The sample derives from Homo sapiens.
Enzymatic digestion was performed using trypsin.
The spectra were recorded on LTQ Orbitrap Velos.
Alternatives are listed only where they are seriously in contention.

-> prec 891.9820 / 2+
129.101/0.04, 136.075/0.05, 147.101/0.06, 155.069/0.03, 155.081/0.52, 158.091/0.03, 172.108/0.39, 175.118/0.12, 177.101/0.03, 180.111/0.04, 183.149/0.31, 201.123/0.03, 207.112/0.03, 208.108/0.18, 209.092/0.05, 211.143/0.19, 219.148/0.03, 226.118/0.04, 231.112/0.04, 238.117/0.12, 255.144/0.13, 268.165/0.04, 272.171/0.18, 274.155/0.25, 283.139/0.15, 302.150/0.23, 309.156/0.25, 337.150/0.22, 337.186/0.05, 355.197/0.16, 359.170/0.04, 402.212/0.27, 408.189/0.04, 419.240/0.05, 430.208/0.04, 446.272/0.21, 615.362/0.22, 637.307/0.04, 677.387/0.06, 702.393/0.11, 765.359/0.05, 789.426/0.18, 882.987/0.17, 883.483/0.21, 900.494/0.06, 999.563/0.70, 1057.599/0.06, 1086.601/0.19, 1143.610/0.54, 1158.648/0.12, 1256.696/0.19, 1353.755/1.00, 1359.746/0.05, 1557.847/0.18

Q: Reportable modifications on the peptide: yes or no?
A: None to report.

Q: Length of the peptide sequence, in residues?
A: Number of residues: 18.

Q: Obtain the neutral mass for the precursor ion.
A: Using (m/z − 1.00728) × 2, the mass is 1781.949 Da.

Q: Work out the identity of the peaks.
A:
175.118 → y1 +R
272.171 → y2 +P
419.240 → y3 +F
615.362 → y5 +PV
702.393 → y6 +S
789.426 → y7 +S
999.563 → y9 +PL
1086.601 → y10 +S
1143.610 → y11 +G
1256.696 → y12 +L
1353.755 → y13 +P
677.387 → y13(2+)
1557.847 → y15 +GF
226.118 → b3 +GAP
283.139 → b4 +G
430.208 → b5 +F
158.091 → y1-NH3
255.144 → y2-NH3
402.212 → y3-NH3
208.108 → b3-H2O
882.987 → precursor-H2O(2+)
883.483 → precursor-NH3(2+)
155.081 → PG internal
183.149 → PL-CO internal
201.123 → LS internal
211.143 → PL internal
268.165 → PLG internal
302.150 → PGF internal
355.197 → PLGS internal

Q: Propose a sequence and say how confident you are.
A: GAPGFPLGSPLSSPVFPR
Confidence: very high, 98%
Next best: none

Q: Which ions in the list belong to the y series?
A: y1, y2, y3, y5, y6, y7, y9, y10, y11, y12, y13 and y15.

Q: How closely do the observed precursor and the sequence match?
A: Theoretical m/z = 891.9805, thus error = +1.7 ppm.

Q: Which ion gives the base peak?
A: m/z 1353.755 is labelled y13, which refers to the last 13 residues (PLGSPLSSPVFPR), charge 1+.